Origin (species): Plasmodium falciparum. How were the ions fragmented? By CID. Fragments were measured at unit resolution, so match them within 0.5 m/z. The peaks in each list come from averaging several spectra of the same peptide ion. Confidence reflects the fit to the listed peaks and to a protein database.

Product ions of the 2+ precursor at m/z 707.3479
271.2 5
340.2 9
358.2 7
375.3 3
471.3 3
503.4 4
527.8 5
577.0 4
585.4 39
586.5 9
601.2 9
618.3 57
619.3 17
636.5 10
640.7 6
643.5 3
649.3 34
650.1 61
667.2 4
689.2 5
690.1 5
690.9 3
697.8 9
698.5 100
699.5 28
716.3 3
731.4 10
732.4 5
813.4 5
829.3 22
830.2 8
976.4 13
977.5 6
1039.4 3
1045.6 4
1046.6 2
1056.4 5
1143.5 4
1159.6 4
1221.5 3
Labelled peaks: 375.3 -> y3 +TVR | 585.4 -> y5 +PI | 813.4 -> y7 +DI | 976.4 -> y8 +Y | 1143.5 -> y9 +S(ph) | 271.2 -> b2 +RN | 601.2 -> b4 +S(ph)Y | 716.3 -> b5 +D | 829.3 -> b6 +I | 1039.4 -> b8 +PI | 358.2 -> y3-17 | 1045.6 -> y9-98 | 1159.6 -> y10-98 | 340.2 -> b3-98 | 503.4 -> b4-98 | 618.3 -> b5-98 | 731.4 -> b6-98 | 1221.5 -> b10-18 | 586.5 -> y5 iso1 | 619.3 -> b5-98 iso1 | 732.4 -> b6-98 iso1 | 830.2 -> b6 iso1 | 977.5 -> y8 iso1 | 1046.6 -> y9-98 iso1
Proposed sequence: RNS(ph)YDIPITVR
Probability correct: 0.99
Molecular formula: C58H97N18O21P
Theoretical neutral mass: 1412.6813 Da
Residues the ladder does not order: R1-N2, P7-I8, T9-R11